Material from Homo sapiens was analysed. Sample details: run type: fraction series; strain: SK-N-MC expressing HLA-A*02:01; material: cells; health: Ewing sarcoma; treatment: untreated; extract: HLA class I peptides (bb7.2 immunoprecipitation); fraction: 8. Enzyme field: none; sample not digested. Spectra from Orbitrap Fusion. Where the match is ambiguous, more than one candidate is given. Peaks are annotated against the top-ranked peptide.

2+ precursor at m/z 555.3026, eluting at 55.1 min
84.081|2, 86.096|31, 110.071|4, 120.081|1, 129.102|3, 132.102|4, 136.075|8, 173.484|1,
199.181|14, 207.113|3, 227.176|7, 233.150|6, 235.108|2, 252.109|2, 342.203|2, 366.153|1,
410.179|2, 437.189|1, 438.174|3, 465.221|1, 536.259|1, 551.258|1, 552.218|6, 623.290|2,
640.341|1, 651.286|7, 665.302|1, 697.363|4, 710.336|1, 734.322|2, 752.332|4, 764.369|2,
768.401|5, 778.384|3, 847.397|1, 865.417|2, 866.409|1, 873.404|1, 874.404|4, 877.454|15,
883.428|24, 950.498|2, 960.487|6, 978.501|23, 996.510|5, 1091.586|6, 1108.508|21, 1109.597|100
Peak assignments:
132.10 y1
233.15 y2
640.34 y6
697.36 y7
768.40 y8
883.43 y9
996.51 y10
227.18 b2
342.20 b3
778.38 b8
877.45 b9
978.50 b10
865.42 y9-H2O
866.41 y9-NH3
960.49 b10-H2O
199.18 a2
1109.60 precursor
252.11 internal HN
366.15 internal GGHN
86.10 immonium L/I
110.07 immonium H
Peptide call: ILDAGGHNVTI (almost certain)
Modified residues: none
Molecular formula: C48H80N14O16
Monoisotopic mass: 1108.5877 Da
Precursor mass error: +2.7 ppm
Share of listed intensity explained: 74%
Cleavages seen: 8 of 10